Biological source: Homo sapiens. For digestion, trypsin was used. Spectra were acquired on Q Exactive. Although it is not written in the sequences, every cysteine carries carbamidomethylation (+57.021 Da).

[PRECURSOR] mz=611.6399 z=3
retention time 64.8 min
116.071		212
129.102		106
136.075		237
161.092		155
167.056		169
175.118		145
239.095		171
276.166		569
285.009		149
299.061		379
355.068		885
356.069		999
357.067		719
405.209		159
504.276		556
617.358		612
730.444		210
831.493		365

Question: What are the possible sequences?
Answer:
- STYSK(+114.04)M(+15.99)SSTLLVETR (prob. 0.99)

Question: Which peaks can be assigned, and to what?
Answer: Imm-Y = 136.075, a2+ = 161.092, y1+ = 175.118, y2+ = 276.166, y3+ = 405.209, y4+ = 504.276, y5+ = 617.358, y6+ = 730.444, y7+ = 831.493